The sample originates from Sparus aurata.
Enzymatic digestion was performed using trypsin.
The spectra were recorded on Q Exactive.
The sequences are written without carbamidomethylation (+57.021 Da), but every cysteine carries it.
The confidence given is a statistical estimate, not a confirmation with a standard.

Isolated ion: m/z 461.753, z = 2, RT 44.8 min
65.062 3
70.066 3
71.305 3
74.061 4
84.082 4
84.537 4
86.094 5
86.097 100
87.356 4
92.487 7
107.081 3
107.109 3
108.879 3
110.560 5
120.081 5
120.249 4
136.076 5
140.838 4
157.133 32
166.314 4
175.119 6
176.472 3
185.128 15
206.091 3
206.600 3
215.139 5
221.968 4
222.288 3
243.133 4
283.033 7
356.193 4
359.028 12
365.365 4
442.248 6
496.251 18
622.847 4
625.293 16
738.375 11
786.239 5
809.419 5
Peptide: LAIETGYR
ID confidence: 99%
Modified residues: none; Calculated monoisotopic mass: 921.4920 Da; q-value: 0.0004; From protein: NADP-dependent oxidoreductase domain-containing protein (LOC115595426, A0A671V8K8); Species: Sparus aurata; Precursor neutral mass: 921.491 Da
Fragment ions:
74.06 → T immonium
86.10 → L/I immonium
136.08 → Y immonium
157.13 → a2
175.12 → y1
185.13 → b2
215.14 → internal IE-CO
243.13 → internal IE
496.25 → y4
625.29 → y5
738.38 → y6
809.42 → y7